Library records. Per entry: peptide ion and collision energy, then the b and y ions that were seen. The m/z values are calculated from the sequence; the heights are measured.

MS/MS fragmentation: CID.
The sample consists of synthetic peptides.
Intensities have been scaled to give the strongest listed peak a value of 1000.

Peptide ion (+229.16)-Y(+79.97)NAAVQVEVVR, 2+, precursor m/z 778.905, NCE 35
	274.187,20 <y2>
	373.256,90 <y3>
	473.200,50 <b1>
	502.298,90 <y4>
	587.243,80 <b2>
	601.367,110 <y5>
	658.280,120 <b3>
	729.317,1000 <b4>
	828.385,380 <b5>
	899.531,110 <y8>
	956.444,180 <b6>
	970.568,80 <y9>
	1055.512,110 <b7>
	1084.611,100 <y10>
	1184.555,140 <b8>
	1283.623,70 <b9>
	1382.692,110 <b10>

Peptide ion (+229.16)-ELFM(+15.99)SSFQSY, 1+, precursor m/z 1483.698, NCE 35
	472.297,120 <b2>
	619.365,330 <b3>
	718.304,10 <y6>
	766.401,190 <b4>
	853.433,150 <b5>
	940.465,250 <b6>
	1012.408,30 <y8>
	1087.533,370 <b7>
	1125.492,40 <y9>
	1215.592,1000 <b8>
	1302.624,740 <b9>

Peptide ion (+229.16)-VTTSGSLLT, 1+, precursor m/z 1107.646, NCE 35
	329.239,30 <b1>
	430.286,40 <b2>
	531.334,70 <b3>
	618.366,90 <b4>
	675.387,100 <b5>
	762.419,440 <b6>
	779.415,10 <y8>
	875.504,810 <b7>
	988.588,1000 <b8>

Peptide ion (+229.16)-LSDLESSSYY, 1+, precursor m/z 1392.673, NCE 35
	430.286,52 <b2>
	545.313,896 <b3>
	658.397,273 <b4>
	787.440,909 <b5>
	874.472,428 <b6>
	961.504,442 <b7>
	963.394,52 <y8>
	1048.536,688 <b8>
	1050.426,13 <y9>
	1211.599,1000 <b9>

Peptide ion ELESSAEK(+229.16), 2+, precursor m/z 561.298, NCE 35
	243.134,65 <b2>
	332.197,22 <y4++>
	372.177,130 <b3>
	375.713,109 <y5++>
	376.276,848 <y1>
	440.235,152 <y6++>
	459.209,87 <b4>
	496.777,54 <y7++>
	505.318,1000 <y2>
	546.241,261 <b5>
	576.355,511 <y3>
	617.278,228 <b6>
	663.387,217 <y4>
	746.320,217 <b7>
	750.419,370 <y5>
	879.462,152 <y6>
	992.546,22 <y7>

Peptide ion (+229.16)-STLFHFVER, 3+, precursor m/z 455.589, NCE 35
	175.119,130 <y1>
	304.162,60 <y2>
	317.202,10 <b1>
	344.182,620 <y5++>
	403.230,410 <y3>
	408.234,660 <b5++>
	418.250,210 <b2>
	474.259,10 <y7++>
	481.768,250 <b6++>
	524.782,30 <y8++>
	531.334,350 <b3>
	550.298,1000 <y4>
	595.824,140 <b8++>
	678.402,750 <b4>
	687.357,210 <y5>
	815.461,30 <b5>
	834.426,30 <y6>

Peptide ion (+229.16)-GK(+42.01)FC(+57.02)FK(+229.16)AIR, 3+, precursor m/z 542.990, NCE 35
	175.119,150 <y1>
	229.152,30 <b2++>
	287.192,20 <b1>
	288.203,80 <y2>
	302.686,20 <b3++>
	359.240,50 <y3>
	382.702,40 <b4++>
	432.287,50 <y5++>
	456.236,20 <b5++>
	457.297,210 <b2>
	512.302,250 <y6++>
	585.836,70 <y7++>
	604.366,90 <b3>
	634.865,620 <b6++>
	670.383,720 <b7++>
	670.889,590 <y8++>
	716.498,20 <y4>
	726.926,1000 <b8++>
	764.396,70 <b4>
	863.566,10 <y5>
	911.465,50 <b5>
	1023.597,20 <y6>

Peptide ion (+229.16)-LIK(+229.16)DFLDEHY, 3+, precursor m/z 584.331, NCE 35
	319.140,40 <y2>
	343.254,10 <b1>
	407.302,10 <b3++>
	448.183,90 <y3>
	456.338,10 <b2>
	464.815,210 <b4++>
	538.349,60 <b5++>
	563.210,50 <y4>
	594.891,50 <b6++>
	652.405,1000 <b7++>
	716.926,450 <b8++>
	785.456,70 <b9++>
	823.362,30 <y6>